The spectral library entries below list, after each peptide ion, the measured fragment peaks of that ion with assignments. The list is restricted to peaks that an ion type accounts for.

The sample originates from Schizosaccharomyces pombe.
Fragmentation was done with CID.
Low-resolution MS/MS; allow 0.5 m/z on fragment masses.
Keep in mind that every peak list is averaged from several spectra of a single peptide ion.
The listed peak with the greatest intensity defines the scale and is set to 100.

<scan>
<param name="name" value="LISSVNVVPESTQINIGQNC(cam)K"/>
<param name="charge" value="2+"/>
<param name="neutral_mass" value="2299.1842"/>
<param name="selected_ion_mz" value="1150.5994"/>
<msms>
  <peak mz="606.30" I="7" label="y5+"/>
  <peak mz="607.30" I="1" label="y5+ isotope"/>
  <peak mz="695.40" I="2" label="b7-H2O+"/>
  <peak mz="713.40" I="3" label="b7+"/>
  <peak mz="719.30" I="3" label="y6+"/>
  <peak mz="794.50" I="11" label="b8-H2O+ or y14++"/>
  <peak mz="812.50" I="10" label="b8+"/>
  <peak mz="813.60" I="3" label="b8+ isotope"/>
  <peak mz="833.40" I="11" label="y7+"/>
  <peak mz="834.40" I="2" label="y7+ isotope"/>
  <peak mz="946.60" I="4" label="y8+"/>
  <peak mz="947.50" I="2" label="y8+ isotope"/>
  <peak mz="1262.50" I="4" label="y11+"/>
  <peak mz="1263.60" I="2" label="y11+ isotope"/>
  <peak mz="1449.60" I="2" label="b14-H2O+"/>
  <peak mz="1467.70" I="3" label="b14+"/>
  <peak mz="1468.70" I="2" label="b14+ isotope"/>
  <peak mz="1470.60" I="3" label="y13-H2O+"/>
  <peak mz="1471.60" I="5" label="y13-NH3+"/>
  <peak mz="1472.50" I="2" label="y13-NH3+ isotope"/>
  <peak mz="1488.60" I="100" label="y13+"/>
  <peak mz="1489.70" I="49" label="y13+ isotope"/>
  <peak mz="1587.70" I="21" label="y14+"/>
  <peak mz="1588.70" I="11" label="y14+ isotope"/>
  <peak mz="1677.80" I="3" label="b16-NH3+"/>
  <peak mz="1686.70" I="2" label="y15+"/>
  <peak mz="1694.80" I="5" label="b16+"/>
  <peak mz="1695.70" I="3" label="b16+ isotope"/>
  <peak mz="1801.00" I="5" label="y16+"/>
  <peak mz="1801.90" I="3" label="y16+ isotope"/>
</msms>
</scan>
Confidence in the match: very strong, 99%

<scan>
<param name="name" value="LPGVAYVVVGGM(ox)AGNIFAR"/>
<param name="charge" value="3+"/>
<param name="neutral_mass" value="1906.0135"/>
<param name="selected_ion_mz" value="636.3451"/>
<msms>
  <peak mz="246.20" I="11" label="y2+"/>
  <peak mz="393.30" I="27" label="y3+"/>
  <peak mz="448.20" I="9" label="y8++"/>
  <peak mz="476.80" I="5" label="y9++"/>
  <peak mz="505.30" I="19" label="y10++"/>
  <peak mz="580.20" I="42" label="b12++"/>
  <peak mz="604.30" I="8" label="y12++"/>
  <peak mz="615.60" I="47" label="b13++"/>
  <peak mz="620.30" I="13" label="y5+"/>
  <peak mz="677.40" I="51" label="y6+"/>
  <peak mz="678.40" I="9" label="y6+ isotope"/>
  <peak mz="700.30" I="15" label="b7+"/>
  <peak mz="730.30" I="10" label="y7-H2O+"/>
  <peak mz="748.30" I="24" label="y7+"/>
  <peak mz="758.00" I="100" label="b16++"/>
  <peak mz="799.40" I="24" label="b8+"/>
  <peak mz="800.50" I="6" label="b8+ isotope"/>
  <peak mz="831.70" I="31" label="b17++"/>
  <peak mz="867.00" I="24" label="b18++"/>
  <peak mz="898.50" I="24" label="b9+"/>
  <peak mz="899.60" I="5" label="b9+ isotope"/>
  <peak mz="955.50" I="8" label="b10+"/>
  <peak mz="1009.50" I="10" label="y10+"/>
</msms>
</scan>
Confidence in the match: very strong, 99%

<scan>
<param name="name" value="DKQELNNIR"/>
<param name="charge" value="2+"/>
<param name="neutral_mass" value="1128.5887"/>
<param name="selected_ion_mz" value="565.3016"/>
<msms>
  <peak mz="175.10" I="4" label="y1+"/>
  <peak mz="226.20" I="27" label="b2-H2O+"/>
  <peak mz="244.20" I="12" label="b2+"/>
  <peak mz="288.40" I="5" label="y2+"/>
  <peak mz="354.30" I="8" label="b3-H2O+"/>
  <peak mz="372.20" I="12" label="b3+"/>
  <peak mz="402.30" I="13" label="y3+"/>
  <peak mz="403.20" I="4" label="y3+ isotope"/>
  <peak mz="483.30" I="11" label="b4-H2O+"/>
  <peak mz="501.30" I="10" label="b4+"/>
  <peak mz="502.10" I="3" label="b4+ isotope"/>
  <peak mz="507.90" I="76" label="y8++"/>
  <peak mz="516.40" I="37" label="y4+"/>
  <peak mz="517.30" I="11" label="y4+ isotope"/>
  <peak mz="556.10" I="100" label="parent-H2O++"/>
  <peak mz="629.40" I="44" label="y5+"/>
  <peak mz="630.50" I="10" label="y5+ isotope"/>
  <peak mz="740.50" I="4" label="y6-H2O+"/>
  <peak mz="758.50" I="73" label="y6+"/>
  <peak mz="759.50" I="24" label="y6+ isotope"/>
  <peak mz="842.50" I="3" label="b7+"/>
  <peak mz="868.60" I="7" label="y7-H2O+"/>
  <peak mz="869.50" I="17" label="y7-NH3+"/>
  <peak mz="870.50" I="7" label="y7-NH3+ isotope"/>
  <peak mz="886.50" I="86" label="y7+"/>
  <peak mz="887.50" I="41" label="y7+ isotope"/>
  <peak mz="955.50" I="4" label="b8+"/>
  <peak mz="956.40" I="3" label="b8+ isotope"/>
</msms>
</scan>
Confidence in the match: strong, 90%